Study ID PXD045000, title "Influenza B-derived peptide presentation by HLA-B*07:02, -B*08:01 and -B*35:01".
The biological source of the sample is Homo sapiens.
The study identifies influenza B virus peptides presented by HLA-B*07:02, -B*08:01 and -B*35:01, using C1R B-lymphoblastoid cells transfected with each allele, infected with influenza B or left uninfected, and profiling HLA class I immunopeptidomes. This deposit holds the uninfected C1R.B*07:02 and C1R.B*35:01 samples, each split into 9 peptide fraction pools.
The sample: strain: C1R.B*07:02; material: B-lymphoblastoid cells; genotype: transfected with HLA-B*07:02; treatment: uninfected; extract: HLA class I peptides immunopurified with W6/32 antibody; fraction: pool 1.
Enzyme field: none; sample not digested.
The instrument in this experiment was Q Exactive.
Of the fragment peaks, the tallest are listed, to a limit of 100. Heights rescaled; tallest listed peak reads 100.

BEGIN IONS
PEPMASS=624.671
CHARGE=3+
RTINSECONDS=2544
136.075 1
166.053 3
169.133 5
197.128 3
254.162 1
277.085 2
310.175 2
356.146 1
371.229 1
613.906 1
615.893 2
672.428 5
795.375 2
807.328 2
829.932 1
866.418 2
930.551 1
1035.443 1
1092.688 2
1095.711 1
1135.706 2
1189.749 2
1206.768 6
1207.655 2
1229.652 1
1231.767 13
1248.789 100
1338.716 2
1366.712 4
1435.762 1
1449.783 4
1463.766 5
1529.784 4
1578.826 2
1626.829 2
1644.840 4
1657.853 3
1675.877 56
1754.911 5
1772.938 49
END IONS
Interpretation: VPPEEINYLTRIHYK
How sure: 0.99
Mods: none
Theoretical neutral mass: 1870.9941 Da
Intensity explained: 44%
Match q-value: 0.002
From protein: Isopentenyl-diphosphate Delta-isomerase 1 (IDI1, Q13907)
Residues: 123-137
Protein's organism: Homo sapiens
Neutral mass: 1870.991 Da
Annotation:
  1675.877 y13
  1772.938 y14
  1754.911 y14-H2O
  169.133 a2
  1449.783 y11
  1657.853 y13-H2O
  197.128 b2
  1578.826 y12
  310.175 y2
  1207.655 y9
  930.551 y7
  356.146 int(PEE)
  136.075 Y immonium
  829.932 y13-NH3^2